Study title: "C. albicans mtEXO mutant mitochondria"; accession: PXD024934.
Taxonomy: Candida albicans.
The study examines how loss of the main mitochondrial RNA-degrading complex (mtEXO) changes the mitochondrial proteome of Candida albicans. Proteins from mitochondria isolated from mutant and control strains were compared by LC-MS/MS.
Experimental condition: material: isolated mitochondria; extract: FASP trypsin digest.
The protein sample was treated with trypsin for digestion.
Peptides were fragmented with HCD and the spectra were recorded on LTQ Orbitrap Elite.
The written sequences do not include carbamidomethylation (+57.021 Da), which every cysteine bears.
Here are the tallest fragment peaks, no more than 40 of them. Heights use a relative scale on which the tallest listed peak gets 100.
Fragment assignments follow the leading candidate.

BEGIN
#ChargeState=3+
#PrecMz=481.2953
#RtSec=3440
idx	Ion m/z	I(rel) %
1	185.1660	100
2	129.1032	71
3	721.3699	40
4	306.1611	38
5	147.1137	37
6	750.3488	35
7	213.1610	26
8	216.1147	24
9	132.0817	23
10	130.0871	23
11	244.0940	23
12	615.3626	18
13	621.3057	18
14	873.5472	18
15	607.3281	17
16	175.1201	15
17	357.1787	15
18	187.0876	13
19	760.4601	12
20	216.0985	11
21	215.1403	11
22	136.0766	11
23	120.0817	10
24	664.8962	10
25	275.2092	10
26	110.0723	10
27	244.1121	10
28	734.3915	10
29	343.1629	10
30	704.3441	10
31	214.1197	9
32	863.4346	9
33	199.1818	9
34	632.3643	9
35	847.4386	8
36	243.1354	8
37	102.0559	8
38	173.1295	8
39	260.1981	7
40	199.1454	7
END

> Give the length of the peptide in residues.
12 residues long.

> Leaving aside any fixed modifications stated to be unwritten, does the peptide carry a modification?
Negative.

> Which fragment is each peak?
ion	m/z
y1 +K	147.11
y2 +K	275.21
y5 +DEI	632.36
y6 +K	760.46
y7 +L	873.55
y10^2 +NEI	615.36
y11^2 +V	664.90
b2 +LV	213.16
y1-H2O	129.10
y1-NH3	130.09
a2	185.17
int. VNE	343.16
int. NEI	357.18
imm. E	102.06

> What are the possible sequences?
LVNEILKDEIKK 99%